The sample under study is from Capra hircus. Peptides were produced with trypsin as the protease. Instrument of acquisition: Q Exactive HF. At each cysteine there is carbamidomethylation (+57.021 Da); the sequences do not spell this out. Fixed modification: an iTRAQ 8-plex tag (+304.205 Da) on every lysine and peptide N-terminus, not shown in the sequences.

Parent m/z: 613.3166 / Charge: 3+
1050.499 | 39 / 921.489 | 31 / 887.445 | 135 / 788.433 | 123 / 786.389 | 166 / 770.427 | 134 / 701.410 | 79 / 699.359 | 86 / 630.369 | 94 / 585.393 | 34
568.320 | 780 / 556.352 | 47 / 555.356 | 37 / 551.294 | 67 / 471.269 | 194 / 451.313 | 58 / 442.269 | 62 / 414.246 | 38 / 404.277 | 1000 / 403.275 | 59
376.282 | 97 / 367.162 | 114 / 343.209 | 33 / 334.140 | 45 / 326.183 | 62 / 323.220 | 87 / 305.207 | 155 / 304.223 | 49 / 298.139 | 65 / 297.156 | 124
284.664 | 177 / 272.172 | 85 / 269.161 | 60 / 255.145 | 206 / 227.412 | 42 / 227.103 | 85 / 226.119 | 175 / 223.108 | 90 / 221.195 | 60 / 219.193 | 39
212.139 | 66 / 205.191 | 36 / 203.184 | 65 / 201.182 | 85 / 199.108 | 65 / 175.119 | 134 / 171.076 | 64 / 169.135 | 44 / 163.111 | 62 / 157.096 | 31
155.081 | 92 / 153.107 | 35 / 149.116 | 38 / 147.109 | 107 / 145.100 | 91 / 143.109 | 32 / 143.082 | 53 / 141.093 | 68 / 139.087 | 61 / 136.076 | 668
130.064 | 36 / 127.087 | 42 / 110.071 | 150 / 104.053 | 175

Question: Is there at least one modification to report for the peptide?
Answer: No, there is none to report.

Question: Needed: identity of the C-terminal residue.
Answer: It is arginine (R).

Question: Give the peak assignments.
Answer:
104.053	imm. M
127.087	internal PG-CO
136.076	imm. Y
143.082	internal AA
155.081	internal PG
175.119	y1
199.108	internal PE-CO
226.119	internal PGA
227.103	internal PE
255.145	y2-NH3
272.172	y2
284.664	y6(2+)
297.156	internal PGAA
298.139	internal PEA
326.183	y3-NH3
343.209	y3
376.282	a1
404.277	b1
414.246	y4
471.269	y5
551.294	y6-NH3
568.320	y6
630.369	b3
699.359	y7
701.410	b4
770.427	b5-H2O
786.389	y8
788.433	b5
887.445	y9
1050.499	y10

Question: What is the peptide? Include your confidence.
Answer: VPEASYTSMPGAAPR (confident)

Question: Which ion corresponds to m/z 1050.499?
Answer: The signal at m/z 1050.499 corresponds to y10, namely the last 10 residues (YTSMPGAAPR), charge 1+.